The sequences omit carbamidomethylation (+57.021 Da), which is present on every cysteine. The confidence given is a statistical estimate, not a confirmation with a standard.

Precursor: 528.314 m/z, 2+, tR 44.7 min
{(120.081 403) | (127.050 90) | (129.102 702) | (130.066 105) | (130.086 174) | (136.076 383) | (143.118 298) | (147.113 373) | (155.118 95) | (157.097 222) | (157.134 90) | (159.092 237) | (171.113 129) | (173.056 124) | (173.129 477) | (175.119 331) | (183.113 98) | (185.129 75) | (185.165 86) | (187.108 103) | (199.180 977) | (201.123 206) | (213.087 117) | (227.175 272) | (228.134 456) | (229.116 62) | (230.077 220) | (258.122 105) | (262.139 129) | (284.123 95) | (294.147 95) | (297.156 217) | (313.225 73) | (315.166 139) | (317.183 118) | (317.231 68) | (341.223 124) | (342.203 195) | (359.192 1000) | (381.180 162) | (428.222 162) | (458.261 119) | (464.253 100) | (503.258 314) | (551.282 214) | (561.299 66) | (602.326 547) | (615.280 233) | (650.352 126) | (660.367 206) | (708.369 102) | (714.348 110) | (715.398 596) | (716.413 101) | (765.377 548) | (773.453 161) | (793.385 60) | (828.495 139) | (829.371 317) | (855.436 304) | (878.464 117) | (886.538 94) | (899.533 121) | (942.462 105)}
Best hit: GVALIVGGVDR (very high)
PTMs: none
Formula: C46H82N14O14
Monoisotopic mass: 1054.6135 Da
Explained intensity: 21%
Measured neutral mass: 1054.613 Da
Cleavage: one end was not made by the enzyme
Order not shown by the fragments: G1-V2, G7-D10
What each peak is:
mz,ion
129.102,a2
157.097,b2
175.119,y1
228.134,b3
428.222,y4-H2O
503.258,y5
602.326,y6
828.495,y8
899.533,y9

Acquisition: Recorded for this sample: organism: Metallosphaera javensis; material: whole cells; treatment: none (host monoculture). The proteins underwent trypsin digestion. Acquisition details: instrument Orbitrap Exploris 480, fragmentation HCD.